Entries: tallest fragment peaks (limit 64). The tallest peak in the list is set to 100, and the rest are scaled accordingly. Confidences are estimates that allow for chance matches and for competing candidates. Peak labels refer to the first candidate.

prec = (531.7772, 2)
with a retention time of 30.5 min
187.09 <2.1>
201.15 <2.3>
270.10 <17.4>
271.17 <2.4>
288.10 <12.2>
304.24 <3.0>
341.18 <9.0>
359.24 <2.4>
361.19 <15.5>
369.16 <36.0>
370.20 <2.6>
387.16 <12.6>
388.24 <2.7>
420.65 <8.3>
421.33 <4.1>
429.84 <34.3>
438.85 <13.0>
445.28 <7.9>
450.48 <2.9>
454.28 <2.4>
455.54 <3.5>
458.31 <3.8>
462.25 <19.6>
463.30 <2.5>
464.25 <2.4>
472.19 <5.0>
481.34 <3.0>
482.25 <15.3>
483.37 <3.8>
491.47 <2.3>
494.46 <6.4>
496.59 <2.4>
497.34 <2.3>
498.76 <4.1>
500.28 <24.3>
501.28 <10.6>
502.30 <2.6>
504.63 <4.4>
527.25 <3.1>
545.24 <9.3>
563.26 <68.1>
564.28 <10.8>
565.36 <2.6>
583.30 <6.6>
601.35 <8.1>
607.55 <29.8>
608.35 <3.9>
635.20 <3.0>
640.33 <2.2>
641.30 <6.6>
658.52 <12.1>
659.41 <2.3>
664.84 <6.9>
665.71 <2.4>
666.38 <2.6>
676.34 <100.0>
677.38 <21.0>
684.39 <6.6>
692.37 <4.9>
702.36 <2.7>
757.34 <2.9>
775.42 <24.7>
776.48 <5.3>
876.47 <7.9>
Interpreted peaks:
- b2, 187.09
- b3-H2O, 270.10
- b3, 288.10
- y2, 304.24
- a4, 359.24
- y3, 361.19
- b4-H2O, 369.16
- b4, 387.16
- y8-H2O 2+, 429.84
- y8 2+, 438.85
- y4-NH3, 445.28
- y4, 462.25
- y4 iso1, 463.30
- b5-H2O, 482.25
- b5-H2O iso1, 483.37
- b5, 500.28
- b5 iso1, 501.28
- y5-H2O, 545.24
- y5, 563.26
- y5 iso1, 564.28
- b6-H2O, 583.30
- b6, 601.35
- y6, 676.34
- y6 iso1, 677.38
- b7-H2O, 684.39
- b7, 702.36
- y7-H2O, 757.34
- y7, 775.42
- y7 iso1, 776.48
- y8, 876.47
Interpretation: DATVLTTGER, firm
Molecular formula: C43H75N13O18
Calculated monoisotopic mass: 1061.5353 Da
Precursor mass error: +4.3 ppm
Matched intensity: 76%
Precursor neutral mass: 1061.540 Da

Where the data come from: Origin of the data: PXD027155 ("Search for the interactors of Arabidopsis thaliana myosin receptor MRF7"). The sample comes from Arabidopsis thaliana. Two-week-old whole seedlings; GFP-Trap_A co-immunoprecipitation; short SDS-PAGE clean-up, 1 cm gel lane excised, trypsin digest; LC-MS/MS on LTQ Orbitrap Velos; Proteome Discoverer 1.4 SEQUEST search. Conditions of this sample: strain: Col-0; material: whole seedlings; genotype: overexpression of GFP-ΔMRF7 (lacking DUF593); treatment: GFP-Trap pull-down; time: 2 weeks; medium: half-strength MS agar; extract: GFP-Trap co-immunoprecipitate, in-gel trypsin digest. Enzyme used for proteolysis: trypsin. Note that the data were acquired on LTQ Orbitrap Velos with CID fragmentation. Expect fragment mass errors of up to 0.5 m/z.